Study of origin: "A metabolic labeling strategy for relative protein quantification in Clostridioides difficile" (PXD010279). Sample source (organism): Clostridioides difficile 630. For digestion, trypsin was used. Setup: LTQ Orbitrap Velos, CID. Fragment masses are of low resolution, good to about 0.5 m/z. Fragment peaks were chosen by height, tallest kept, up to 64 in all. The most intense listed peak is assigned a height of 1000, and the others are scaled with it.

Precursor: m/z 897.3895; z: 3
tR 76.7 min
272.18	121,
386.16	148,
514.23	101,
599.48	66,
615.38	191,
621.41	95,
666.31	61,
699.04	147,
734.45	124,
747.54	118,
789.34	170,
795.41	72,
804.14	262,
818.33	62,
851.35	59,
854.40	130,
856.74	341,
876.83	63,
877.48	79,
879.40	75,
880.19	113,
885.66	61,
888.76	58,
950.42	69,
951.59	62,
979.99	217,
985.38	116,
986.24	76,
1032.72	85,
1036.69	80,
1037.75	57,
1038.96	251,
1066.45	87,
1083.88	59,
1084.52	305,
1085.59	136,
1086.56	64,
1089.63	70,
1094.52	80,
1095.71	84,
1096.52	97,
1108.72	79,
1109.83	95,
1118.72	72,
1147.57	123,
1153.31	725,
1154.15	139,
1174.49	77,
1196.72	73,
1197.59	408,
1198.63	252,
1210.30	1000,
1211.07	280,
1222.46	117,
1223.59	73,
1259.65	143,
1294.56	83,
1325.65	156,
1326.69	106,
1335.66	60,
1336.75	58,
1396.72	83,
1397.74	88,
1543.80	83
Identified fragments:
m/z 272.18: y2+ +PR
m/z 386.16: y3+ +N
m/z 514.23: y5+ +GA
m/z 615.38: y6+ +T
m/z 789.34: y7+ +C(pam)
m/z 1147.57: y10+ +DDQ
m/z 1294.56: y11+ +F
m/z 747.54: y13++ +QA
m/z 804.14: y14++ +I
m/z 854.40: b7+
m/z 985.38: b8+ +M
m/z 1084.52: b9+ +V
m/z 1197.59: b10+ +I
m/z 1325.65: b11+ +Q
m/z 1396.72: b12+ +A
m/z 699.04: b12++
m/z 1543.80: b13+ +F
m/z 1153.31: b20++
m/z 1210.30: b21++ +N
m/z 1066.45: b9-H2O+
m/z 1108.72: b19-H2O++
m/z 986.24: b8+ isotope
m/z 1085.59: b9+ isotope
m/z 1326.69: b11+ isotope
m/z 1397.74: b12+ isotope
Candidates, best first:
#1 FM(ox)DSIDEMVIQAFDDQC(pam)TGANPR | fairly confident, 95%
Precursor mass error: +0.3 ppm
Intensity explained: 55%
Cleavages seen: 12 of 22
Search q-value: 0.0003
Source protein: Aldehyde-alcohol dehydrogenase (adhE1, Q184F6)
Protein positions: 827-849
Measured neutral mass: 2689.147 Da